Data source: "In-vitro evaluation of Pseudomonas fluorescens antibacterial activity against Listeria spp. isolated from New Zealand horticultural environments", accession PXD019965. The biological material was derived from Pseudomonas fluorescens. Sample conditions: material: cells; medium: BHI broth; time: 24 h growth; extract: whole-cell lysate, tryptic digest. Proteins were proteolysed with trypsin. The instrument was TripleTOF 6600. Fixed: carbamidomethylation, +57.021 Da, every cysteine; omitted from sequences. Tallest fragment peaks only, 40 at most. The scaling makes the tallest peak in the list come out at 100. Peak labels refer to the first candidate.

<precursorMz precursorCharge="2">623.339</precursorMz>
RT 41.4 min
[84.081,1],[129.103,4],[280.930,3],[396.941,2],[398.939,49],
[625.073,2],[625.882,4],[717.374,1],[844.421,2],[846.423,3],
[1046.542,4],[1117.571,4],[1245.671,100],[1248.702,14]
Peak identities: y7 at 717.374; y8 at 846.423; y10 at 1046.542; y11 at 1117.571; b8 at 844.421; y1-H2O at 129.103; precursor at 1245.671; immonium K-NH3 at 84.081
Leading candidate: KASLEEADLAAK - high, 90%
Modified residues: none
Share of listed intensity explained: 62%
Backbone bonds with an ion: 5 of 11
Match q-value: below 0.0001
Protein: Phenylalanine--tRNA ligase alpha subunit (pheS, C3JZN3)
Protein positions: 75-86
Species: Pseudomonas fluorescens
Neutral mass: 1244.663 Da
Stretches of unproven order: S3-L4, E6-D8, L9-K12